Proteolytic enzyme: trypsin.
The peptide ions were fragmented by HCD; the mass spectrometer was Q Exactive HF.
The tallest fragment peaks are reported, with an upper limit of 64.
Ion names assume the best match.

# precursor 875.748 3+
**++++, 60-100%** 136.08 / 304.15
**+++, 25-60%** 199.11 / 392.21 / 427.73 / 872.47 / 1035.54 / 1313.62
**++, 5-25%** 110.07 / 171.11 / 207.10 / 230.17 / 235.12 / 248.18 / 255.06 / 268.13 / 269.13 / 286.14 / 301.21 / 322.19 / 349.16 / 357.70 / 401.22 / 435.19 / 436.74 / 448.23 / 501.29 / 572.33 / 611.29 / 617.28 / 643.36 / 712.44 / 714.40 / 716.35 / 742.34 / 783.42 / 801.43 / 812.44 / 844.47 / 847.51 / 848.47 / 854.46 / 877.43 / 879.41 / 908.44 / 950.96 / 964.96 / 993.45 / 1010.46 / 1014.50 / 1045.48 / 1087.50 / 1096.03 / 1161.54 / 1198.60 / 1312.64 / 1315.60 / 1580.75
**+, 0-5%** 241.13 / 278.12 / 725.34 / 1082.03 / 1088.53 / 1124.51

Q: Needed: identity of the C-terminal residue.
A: Serine (S)

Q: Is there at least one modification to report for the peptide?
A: Yes, modified as follows: a TMT 6/10/11-plex tag on the N-terminus.

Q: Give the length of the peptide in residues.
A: Peptide length = 23 residues.

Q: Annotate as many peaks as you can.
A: 304.15 y3 | 136.08 imm(Y) | 199.11 int(PT) | 872.47 b8 | 1035.54 b9 | 643.36 b5 | 714.40 b6 | 1096.03 b19(2+) | 854.46 b8-H2O | 171.11 int(PT-CO) | 1014.50 b18(2+) | 1312.64 b11 | 801.43 b7 | 964.96 b17(2+) | 783.42 b7-H2O | 207.10 y2 | 572.33 b4 | 742.34 int(PHNVYM) | 435.19 y4 | 286.14 y3-H2O | 1198.60 b10 | 448.23 int(PHNV) | 611.29 int(PHNVY) | 269.13 int(NPG) | 1580.75 b14 | 501.29 b3 | 230.17 intact tag | 617.28 int(PGNPHN) | 1161.54 b20(2+) | 349.16 int(NPH) | 1045.48 y9 | 235.12 int(PH) | 110.07 imm(H) | 301.21 b1 | 278.12 int(YN)

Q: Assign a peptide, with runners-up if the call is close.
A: [+229.1629]-AAEAAASAYYNPGNPHNVYMPTS (0.99)

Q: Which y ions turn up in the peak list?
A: y2, y3, y4 and y9.

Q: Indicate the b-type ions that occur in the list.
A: b1, b3, b4, b5, b6, b7, b8, b9, b10, b11, b14, b17, b18, b19 and b20.

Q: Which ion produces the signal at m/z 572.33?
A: m/z 572.33 is due to b4, that is, the first 4 residues (AAEA), charge 1+.

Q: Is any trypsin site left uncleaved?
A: No, none.